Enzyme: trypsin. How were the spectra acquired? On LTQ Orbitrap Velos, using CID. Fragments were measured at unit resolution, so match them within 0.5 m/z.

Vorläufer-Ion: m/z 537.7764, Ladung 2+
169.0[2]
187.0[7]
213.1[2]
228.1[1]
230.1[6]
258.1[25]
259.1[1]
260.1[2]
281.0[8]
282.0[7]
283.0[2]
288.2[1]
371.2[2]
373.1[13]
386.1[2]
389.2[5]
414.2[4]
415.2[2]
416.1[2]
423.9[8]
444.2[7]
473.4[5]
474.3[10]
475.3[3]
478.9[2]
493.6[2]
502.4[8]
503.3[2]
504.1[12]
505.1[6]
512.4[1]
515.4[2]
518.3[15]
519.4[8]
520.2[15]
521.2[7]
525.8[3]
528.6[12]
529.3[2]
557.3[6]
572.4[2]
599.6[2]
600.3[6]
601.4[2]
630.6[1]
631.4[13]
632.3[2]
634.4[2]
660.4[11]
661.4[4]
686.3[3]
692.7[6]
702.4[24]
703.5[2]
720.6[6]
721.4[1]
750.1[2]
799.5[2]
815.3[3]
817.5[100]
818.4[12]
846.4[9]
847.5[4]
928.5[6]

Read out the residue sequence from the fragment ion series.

The precursor ion (m/z 537.7764, charge 2+) has a neutral mass of 1073.538 Da.

y series, read from the C-terminus, starting from water plus a proton (19.018):
y 389.2: +370.2 = residues left unassigned
y 518.3: +129.1 = E
y 631.4: +113.1 = L/I
y 702.4: +71.0 = A
y 817.5: +115.1 = D
Interval from the last y ion to the full peptide (MH+): 257.0 = a mass that would fit A + W, or E + K/Q, or R + T

Start at 1.007 (a proton) and follow the b series from the N-terminus:
b2 258.1: +257.1 = a mass that would fit A + W, or E + K/Q, or R + T
b3 373.1: +115.0 = D
b4 444.2: +71.1 = A
b5 557.3: +113.1 = L/I
b6 686.3: +129.0 = E
b7 815.3: +129.0 = E
b8 928.5: +113.2 = L/I
The gap from the last b ion to the whole peptide (MH+, less water) is 128.0, which corresponds to K/Q

What the steps support is {257.1}DALEEL(K/Q); they leave the rest open. Leu and Ile weigh the same, so both are written L.

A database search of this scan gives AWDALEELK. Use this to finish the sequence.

257.1 = AW (calculated 257.116)
Whole peptide: calculated 1073.539 Da, measured 1073.538.

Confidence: 0.99
Identified fragments: 389.2 (y3), 518.3 (y4), 631.4 (y5), 702.4 (y6), 817.5 (y7), 502.4 (y8²⁺), 258.1 (b2), 373.1 (b3), 444.2 (b4), 557.3 (b5), 686.3 (b6), 815.3 (b7), 928.5 (b8), 371.2 (y3-H2O), 230.1 (a2), 528.6 (p-H2O²⁺), 632.3 (y5 13C), 703.5 (y6 13C), 818.4 (y7 13C)